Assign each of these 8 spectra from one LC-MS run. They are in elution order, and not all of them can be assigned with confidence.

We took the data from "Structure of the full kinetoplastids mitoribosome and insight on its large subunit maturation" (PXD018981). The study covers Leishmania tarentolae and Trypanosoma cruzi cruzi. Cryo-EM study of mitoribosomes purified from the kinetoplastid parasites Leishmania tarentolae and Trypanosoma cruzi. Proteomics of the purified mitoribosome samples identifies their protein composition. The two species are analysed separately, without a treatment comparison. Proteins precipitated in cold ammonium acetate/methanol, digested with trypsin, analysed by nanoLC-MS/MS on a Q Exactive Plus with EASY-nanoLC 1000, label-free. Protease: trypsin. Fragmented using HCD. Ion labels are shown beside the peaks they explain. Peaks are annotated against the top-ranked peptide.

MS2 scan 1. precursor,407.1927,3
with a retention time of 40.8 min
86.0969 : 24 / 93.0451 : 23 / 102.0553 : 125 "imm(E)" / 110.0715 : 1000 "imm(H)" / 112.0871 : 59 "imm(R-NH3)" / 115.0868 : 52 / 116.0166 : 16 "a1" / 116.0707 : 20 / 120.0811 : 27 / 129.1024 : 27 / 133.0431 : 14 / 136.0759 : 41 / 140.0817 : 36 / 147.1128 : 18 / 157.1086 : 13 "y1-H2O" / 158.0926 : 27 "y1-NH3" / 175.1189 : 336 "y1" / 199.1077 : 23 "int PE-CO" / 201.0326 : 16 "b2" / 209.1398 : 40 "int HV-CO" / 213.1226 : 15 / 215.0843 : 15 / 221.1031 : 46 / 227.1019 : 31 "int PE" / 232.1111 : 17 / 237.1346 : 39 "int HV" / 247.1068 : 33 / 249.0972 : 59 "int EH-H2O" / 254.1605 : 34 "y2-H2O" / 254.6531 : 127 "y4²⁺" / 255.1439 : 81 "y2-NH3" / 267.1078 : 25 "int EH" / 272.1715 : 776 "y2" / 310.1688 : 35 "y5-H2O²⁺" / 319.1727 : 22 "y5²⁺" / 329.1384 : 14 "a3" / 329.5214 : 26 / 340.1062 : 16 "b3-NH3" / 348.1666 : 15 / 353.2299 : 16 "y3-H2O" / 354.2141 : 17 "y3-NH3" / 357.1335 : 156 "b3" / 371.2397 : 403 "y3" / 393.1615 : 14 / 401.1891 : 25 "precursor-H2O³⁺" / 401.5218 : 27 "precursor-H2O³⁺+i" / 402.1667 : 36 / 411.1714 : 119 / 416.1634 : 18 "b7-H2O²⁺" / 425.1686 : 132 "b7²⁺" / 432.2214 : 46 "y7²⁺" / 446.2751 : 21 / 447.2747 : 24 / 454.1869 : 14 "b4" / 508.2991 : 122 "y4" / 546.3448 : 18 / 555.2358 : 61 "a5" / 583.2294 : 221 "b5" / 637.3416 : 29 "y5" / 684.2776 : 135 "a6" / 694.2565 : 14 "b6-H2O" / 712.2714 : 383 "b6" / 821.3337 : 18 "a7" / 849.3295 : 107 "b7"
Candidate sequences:
1. C[+39.9949]GRPEEHVPR 0.75
Measured neutral mass: 1218.556 Da

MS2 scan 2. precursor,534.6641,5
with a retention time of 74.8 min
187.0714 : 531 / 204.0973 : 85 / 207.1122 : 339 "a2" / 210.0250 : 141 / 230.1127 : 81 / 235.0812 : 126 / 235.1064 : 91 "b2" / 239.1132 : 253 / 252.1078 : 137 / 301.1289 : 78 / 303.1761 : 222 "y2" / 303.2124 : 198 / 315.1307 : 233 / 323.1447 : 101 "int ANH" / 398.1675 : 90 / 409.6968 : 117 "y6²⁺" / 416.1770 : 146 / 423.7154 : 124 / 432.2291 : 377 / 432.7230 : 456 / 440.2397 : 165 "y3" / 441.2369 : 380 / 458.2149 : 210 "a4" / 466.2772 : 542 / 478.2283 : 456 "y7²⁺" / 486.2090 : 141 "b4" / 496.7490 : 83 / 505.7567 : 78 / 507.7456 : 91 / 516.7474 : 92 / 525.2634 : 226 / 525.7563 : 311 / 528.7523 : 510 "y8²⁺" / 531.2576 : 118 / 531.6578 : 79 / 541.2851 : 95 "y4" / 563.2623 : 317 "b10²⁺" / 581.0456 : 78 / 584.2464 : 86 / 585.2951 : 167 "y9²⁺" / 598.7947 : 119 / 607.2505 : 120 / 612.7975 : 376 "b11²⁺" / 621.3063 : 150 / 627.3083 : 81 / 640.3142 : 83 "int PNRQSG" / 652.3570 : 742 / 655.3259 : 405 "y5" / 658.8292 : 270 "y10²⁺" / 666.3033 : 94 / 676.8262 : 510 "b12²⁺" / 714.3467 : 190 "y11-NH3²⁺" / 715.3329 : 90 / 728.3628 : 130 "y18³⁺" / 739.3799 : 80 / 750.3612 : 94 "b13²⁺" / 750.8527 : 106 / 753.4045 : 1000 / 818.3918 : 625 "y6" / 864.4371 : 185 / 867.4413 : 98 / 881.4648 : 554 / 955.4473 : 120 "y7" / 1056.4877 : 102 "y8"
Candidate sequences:
1. YANHPNRQSGVQFLTHYNTHQR picked at isotope +1 0.99
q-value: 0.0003; Measured neutral mass: 2668.284 Da (M+1 peak); Order taken from the database: Y1-A2, N3-H4, P5-G10, Q21-R22

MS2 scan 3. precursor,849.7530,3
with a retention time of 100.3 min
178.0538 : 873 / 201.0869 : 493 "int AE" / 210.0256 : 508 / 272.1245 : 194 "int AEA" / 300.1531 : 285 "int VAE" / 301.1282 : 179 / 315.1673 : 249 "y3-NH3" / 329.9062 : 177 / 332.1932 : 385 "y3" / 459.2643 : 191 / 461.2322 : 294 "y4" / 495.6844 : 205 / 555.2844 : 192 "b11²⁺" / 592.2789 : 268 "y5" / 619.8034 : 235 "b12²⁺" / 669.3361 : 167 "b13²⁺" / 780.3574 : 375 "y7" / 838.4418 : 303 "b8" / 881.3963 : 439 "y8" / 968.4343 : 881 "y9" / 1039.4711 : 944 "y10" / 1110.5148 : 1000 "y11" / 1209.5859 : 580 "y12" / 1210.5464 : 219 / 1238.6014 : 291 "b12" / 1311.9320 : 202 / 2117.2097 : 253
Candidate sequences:
1. THAKAETVAEAEVVAASTSTMENAK picked at isotope +1 0.99
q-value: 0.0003; Measured neutral mass: 2546.237 Da (M+1 peak); Order taken from the database: T1-V8, A9-A11, S19-T20, N23-K25

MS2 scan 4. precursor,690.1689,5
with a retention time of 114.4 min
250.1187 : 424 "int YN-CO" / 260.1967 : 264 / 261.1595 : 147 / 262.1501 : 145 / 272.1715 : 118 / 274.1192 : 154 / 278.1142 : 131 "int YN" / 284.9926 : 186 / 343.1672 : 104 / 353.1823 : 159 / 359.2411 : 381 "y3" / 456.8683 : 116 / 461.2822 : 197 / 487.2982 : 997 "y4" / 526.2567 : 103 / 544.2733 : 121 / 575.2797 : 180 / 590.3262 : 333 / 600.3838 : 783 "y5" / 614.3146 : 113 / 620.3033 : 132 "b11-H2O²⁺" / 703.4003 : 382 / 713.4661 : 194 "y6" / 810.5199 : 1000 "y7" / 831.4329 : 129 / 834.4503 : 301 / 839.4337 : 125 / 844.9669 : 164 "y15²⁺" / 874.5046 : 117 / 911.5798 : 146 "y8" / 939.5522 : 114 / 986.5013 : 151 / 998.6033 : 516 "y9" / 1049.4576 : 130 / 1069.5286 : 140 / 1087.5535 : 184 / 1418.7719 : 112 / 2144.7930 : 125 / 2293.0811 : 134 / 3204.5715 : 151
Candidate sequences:
1. NPQHTLRGEHSPLTSTGDLYNKSTPLLQALR picked at isotope +2 0.85
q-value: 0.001; Measured neutral mass: 3445.808 Da (M+2 peak); Order taken from the database: N1-T16, G17-K22, A29-R31

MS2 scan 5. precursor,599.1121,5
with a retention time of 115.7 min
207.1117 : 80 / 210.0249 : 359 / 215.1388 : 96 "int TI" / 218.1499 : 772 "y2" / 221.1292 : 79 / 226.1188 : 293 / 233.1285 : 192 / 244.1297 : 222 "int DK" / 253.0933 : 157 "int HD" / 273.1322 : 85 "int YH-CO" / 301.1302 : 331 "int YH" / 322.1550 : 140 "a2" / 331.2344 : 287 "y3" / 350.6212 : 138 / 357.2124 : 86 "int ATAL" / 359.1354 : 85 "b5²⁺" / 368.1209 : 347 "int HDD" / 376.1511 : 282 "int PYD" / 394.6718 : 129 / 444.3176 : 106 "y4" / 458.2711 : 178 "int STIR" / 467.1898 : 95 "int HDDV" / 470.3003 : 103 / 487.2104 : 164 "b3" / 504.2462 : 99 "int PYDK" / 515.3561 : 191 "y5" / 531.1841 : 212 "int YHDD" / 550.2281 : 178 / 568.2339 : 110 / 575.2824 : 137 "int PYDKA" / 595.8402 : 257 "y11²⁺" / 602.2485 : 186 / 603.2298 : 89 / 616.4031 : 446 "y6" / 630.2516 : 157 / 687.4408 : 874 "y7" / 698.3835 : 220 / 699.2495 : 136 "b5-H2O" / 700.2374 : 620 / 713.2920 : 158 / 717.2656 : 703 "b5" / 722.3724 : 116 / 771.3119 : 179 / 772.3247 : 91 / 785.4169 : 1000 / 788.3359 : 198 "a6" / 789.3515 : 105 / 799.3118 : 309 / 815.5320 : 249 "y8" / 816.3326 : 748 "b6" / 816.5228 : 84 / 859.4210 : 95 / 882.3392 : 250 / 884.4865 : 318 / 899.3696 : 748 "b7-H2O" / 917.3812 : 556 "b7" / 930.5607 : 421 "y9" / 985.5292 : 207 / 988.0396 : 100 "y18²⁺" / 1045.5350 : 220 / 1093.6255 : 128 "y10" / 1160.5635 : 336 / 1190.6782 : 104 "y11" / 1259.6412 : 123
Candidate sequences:
1. WYHDDVTVSTIRPTEPYDKATALLAK picked at isotope +1 0.99
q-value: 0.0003; Measured neutral mass: 2990.524 Da (M+1 peak); Order taken from the database: W1-H3, S9-E15, A25-K26

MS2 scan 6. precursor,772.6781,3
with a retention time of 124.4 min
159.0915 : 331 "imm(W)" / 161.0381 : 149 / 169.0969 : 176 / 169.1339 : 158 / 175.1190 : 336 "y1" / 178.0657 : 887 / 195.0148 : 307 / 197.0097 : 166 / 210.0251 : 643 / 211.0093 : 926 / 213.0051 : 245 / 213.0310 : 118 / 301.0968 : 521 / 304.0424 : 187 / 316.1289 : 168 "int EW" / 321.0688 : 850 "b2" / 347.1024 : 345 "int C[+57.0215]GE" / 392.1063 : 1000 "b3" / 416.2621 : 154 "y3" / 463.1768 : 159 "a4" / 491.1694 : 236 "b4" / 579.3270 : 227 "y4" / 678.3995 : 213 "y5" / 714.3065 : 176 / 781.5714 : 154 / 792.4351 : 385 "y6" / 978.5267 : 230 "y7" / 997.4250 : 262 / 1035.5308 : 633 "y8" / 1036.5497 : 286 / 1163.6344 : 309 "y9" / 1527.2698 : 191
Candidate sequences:
1. C[+57.0215]C[+57.0215]AVC[+57.0215]GEWEKGWNVYLQR picked at isotope +1 0.99
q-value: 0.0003; Measured neutral mass: 2315.012 Da (M+1 peak); Order taken from the database: C5-E9, L16-Q17

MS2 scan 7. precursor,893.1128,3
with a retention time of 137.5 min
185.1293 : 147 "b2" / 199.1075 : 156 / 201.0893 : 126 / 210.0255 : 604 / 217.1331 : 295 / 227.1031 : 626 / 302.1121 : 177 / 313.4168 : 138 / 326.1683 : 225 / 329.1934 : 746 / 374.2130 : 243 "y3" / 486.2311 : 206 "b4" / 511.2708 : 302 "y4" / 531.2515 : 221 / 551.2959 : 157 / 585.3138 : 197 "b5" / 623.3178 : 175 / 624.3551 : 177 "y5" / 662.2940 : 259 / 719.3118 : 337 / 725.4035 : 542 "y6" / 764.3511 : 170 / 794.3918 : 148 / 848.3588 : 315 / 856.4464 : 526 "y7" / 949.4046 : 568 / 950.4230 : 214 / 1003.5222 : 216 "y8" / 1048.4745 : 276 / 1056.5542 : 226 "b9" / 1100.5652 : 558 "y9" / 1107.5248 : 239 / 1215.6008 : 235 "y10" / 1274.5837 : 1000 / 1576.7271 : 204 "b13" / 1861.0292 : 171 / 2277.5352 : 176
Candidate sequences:
1. ALWDVIDKDLYEDPFMTIHQAR picked at isotope +1 0.99
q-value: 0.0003; Measured neutral mass: 2676.317 Da (M+1 peak); Order taken from the database: A1-L2, W3-D4, I6-D9, L10-E12, Q20-R22

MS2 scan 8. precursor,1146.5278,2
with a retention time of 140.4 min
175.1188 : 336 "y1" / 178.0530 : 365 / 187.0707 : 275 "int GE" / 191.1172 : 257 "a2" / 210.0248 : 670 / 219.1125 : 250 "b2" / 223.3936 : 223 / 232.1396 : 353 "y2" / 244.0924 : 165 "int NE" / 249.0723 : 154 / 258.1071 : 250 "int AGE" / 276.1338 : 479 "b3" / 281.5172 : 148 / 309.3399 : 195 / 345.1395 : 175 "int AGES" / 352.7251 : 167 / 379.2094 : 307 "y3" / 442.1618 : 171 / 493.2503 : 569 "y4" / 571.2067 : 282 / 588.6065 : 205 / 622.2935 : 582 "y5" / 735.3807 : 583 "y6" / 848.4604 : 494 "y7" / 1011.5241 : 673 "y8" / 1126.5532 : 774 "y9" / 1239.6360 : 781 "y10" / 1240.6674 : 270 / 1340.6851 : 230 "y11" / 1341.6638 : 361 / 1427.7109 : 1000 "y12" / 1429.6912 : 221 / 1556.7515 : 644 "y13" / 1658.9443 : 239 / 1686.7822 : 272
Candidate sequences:
1. FAGESNEESTLDYLLENFGR picked at isotope +1 0.99
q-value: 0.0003; Measured neutral mass: 2291.041 Da (M+1 peak); Order taken from the database: F1-A2, E4-E7